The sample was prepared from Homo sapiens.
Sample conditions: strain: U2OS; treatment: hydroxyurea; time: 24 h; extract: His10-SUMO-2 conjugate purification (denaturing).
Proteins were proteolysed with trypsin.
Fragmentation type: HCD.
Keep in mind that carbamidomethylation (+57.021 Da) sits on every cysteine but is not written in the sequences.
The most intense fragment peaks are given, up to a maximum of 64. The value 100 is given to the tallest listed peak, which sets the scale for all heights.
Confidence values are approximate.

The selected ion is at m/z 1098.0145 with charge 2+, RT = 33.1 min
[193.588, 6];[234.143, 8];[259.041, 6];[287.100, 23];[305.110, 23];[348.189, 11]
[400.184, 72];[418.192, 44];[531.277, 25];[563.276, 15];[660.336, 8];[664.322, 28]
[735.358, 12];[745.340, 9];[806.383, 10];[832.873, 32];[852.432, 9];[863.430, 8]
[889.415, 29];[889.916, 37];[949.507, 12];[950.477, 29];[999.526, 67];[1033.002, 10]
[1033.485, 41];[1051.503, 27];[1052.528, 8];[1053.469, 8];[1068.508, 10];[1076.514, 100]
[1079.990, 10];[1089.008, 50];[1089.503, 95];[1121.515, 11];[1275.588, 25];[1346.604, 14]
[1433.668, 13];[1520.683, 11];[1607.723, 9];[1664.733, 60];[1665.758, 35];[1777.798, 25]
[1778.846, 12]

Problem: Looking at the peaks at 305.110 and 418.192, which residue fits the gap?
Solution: The peaks are 113.082 apart, matching leucine or isoleucine (L/I) with residue mass 113.084.

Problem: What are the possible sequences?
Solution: (+43.01)-SSSIIGSSSASHTSQATSGANSK
How sure: very strong, 99%

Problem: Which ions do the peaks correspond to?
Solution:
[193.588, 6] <?>;[234.143, 8] <y2>;[259.041, 6] <?>;[287.100, 23] <b3-H2O>;[305.110, 23] <b3>;[348.189, 11] <y3>
[400.184, 72] <b4-H2O>;[418.192, 44] <b4>;[531.277, 25] <b5>;[563.276, 15] <y6>;[660.336, 8] <?>;[664.322, 28] <y7>
[735.358, 12] <y8>;[745.340, 9] <?>;[806.383, 10] <?>;[832.873, 32] <y18 2+>;[852.432, 9] <?>;[863.430, 8] <y9>
[889.415, 29] <y19 2+>;[889.916, 37] <y19 2+ M+1>;[949.507, 12] <?>;[950.477, 29] <?>;[999.526, 67] <?>;[1033.002, 10] <y22 2+>
[1033.485, 41] <y11-H2O>;[1051.503, 27] <y11>;[1052.528, 8] <?>;[1053.469, 8] <?>;[1068.508, 10] <?>;[1076.514, 100] <?>
[1079.990, 10] <?>;[1089.008, 50] <p-H2O 2+>;[1089.503, 95] <p-NH3 2+>;[1121.515, 11] <?>;[1275.588, 25] <y13>;[1346.604, 14] <y14>
[1433.668, 13] <y15>;[1520.683, 11] <y16>;[1607.723, 9] <y17>;[1664.733, 60] <y18>;[1665.758, 35] <?>;[1777.798, 25] <y19>
[1778.846, 12] <?>

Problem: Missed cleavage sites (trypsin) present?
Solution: None were missed.

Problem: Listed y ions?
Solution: y2, y3, y6, y7, y8, y9, y11, y13, y14, y15, y16, y17, y18, y19 and y22.

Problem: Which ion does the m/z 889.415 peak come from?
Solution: m/z 889.415, ion y19 2+, the last 19 residues (IGSSSASHTSQATSGANSK), charge 2+.